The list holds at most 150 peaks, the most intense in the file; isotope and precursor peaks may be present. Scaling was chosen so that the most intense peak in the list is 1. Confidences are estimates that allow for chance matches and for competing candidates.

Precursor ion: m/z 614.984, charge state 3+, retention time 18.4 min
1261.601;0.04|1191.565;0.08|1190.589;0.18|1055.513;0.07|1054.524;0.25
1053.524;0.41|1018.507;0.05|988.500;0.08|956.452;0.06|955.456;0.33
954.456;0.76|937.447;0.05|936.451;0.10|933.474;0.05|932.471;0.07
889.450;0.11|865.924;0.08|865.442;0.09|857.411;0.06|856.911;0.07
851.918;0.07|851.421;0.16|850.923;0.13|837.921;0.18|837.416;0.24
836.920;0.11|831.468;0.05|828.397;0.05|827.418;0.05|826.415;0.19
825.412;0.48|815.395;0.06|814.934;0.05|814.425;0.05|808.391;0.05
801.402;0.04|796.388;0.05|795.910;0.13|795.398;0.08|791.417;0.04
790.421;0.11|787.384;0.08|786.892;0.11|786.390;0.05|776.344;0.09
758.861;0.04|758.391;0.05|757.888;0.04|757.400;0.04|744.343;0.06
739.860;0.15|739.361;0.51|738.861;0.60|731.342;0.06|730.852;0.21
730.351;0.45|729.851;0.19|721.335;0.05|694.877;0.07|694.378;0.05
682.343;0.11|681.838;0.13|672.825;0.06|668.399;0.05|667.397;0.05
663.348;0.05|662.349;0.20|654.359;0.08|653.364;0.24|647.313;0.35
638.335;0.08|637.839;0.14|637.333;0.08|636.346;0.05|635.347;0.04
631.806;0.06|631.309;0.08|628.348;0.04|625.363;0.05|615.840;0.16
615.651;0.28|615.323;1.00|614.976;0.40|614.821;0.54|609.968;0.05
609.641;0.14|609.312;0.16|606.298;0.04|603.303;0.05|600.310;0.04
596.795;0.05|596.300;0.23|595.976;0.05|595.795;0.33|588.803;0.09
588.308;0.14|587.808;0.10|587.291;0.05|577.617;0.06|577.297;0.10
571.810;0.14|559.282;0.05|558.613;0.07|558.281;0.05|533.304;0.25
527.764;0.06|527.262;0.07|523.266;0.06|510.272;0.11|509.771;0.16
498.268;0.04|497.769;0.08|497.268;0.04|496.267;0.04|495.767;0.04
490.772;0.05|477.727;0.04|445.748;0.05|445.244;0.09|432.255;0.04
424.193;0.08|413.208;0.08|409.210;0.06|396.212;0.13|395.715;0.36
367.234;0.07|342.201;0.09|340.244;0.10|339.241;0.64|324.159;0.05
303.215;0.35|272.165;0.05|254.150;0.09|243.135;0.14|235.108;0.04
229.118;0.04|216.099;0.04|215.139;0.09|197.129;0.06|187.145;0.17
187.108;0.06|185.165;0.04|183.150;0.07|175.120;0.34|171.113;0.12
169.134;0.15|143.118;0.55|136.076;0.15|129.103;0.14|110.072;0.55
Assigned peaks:
ion	m/z
H immonium	110.072
Y immonium	136.076
a2	143.118
internal IT(-18.01)-CO	169.134
b2	171.113
y1	175.120
internal IT(-18.01)	197.129
internal NT	216.099
internal VE	229.118
b3	254.150
y2	303.215
a4	339.241
a4 M+1	340.244
b4	367.234
b8++	395.715
y6++	413.208
internal NTAH	424.193
y3	432.255
b9++	445.244
b9++ M+1	445.748
y7++	477.727
b10++	509.771
b10++ M+1	510.272
y8++	527.262
y8++ M+1	527.764
y4	533.304
y14+++	558.281
y14+++ M+1	558.613
y9++	595.795
y15+++	595.976
y9++ M+1	596.300
parent-NH3+++	609.312
parent-NH3+++ M+1	609.641
y10++	631.309
y10++ M+1	631.806
b7-H2O	635.347
b12-NH3++	647.313
b7	653.364
y5	662.349
y5 M+1	663.348
y11-H2O++	672.825
y11++	681.838
y11++ M+1	682.343
y12-H2O++	729.851
y12-NH3++	730.351
y12-NH3++ M+1	730.852
y12++	738.861
y12++ M+1	739.361
y12++ M+2	739.860
y13-H2O++	786.390
y13-NH3++	786.892
b8	790.421
b8 M+1	791.417
y13++	795.398
y6-NH3	808.391
y6	825.412
y6 M+1	826.415
y6 M+2	827.418
y14-NH3++	828.397
y14++	836.920
y7-H2O	936.451
y7-H2O M+1	937.447
y7	954.456
y7 M+1	955.456
y7 M+2	956.452
y8	1053.524
y8 M+1	1054.524
y9	1190.589
Potential peptides: {"GIT(-18.01)INTAHVEYETEKR": "favoured", "GITINT(-18.01)AHVEYETEKR": "outside chance"}
Same sequence; the site is what is uncertain.
Measured neutral mass: 1841.930 Da

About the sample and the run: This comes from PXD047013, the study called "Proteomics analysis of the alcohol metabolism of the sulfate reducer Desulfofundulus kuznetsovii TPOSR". Sample from Desulfofundulus sp. TPOSR. Sample conditions: strain: TPOSR (DSM 110707); genome: GCF_011393055.1; material: cells; treatment: lactate (20 mM) as electron donor; time: mid-exponential phase. For digestion, trypsin was used. Tandem mass spectra were obtained on Orbitrap Exploris 480 by means of HCD fragmentation.